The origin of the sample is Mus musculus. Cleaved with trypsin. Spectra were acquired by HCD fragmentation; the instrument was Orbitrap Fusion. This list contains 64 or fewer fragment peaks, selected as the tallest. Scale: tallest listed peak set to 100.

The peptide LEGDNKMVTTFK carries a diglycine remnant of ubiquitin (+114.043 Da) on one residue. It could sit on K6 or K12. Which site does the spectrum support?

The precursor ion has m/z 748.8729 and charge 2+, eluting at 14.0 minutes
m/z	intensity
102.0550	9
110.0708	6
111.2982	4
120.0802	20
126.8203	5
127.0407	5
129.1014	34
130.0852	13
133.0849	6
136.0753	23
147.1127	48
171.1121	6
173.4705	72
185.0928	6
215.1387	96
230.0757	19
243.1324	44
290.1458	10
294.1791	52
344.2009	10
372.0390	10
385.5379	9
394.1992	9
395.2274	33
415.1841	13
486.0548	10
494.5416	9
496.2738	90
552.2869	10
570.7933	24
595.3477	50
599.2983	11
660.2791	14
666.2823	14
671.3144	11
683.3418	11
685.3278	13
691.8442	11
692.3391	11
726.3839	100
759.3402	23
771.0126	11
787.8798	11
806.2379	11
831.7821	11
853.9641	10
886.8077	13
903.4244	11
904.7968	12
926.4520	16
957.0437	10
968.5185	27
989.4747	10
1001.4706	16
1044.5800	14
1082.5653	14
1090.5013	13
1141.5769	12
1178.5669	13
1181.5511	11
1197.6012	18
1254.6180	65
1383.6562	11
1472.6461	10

The observation of y_2 at 294.1791, y_4 at 496.2738 and y_6 at 726.3839 is consistent with K6 and inconsistent with K12. The location is K6: LEGDNK[GG]MVTTFK.

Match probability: 0.99
Labelled peaks: y_6 = 726.3839, a_2 = 215.1387, y_4 = 496.2738, y_10 = 1254.6180, y_2 = 294.1791, y_5 = 595.3477, y_1 = 147.1127, b_2 = 243.1324, y_1-H2O = 129.1014, y_3 = 395.2274, y_7 = 968.5185, imm. F = 120.0802, DN internal = 230.0757, y_9 = 1197.6012, b_8 = 1001.4706, y_8 = 1082.5653, y_1-NH3 = 130.0852, b_4 = 415.1841, y_11 = 1383.6562, y_11²⁺ = 692.3391, y_9²⁺ = 599.2983, imm. E = 102.0550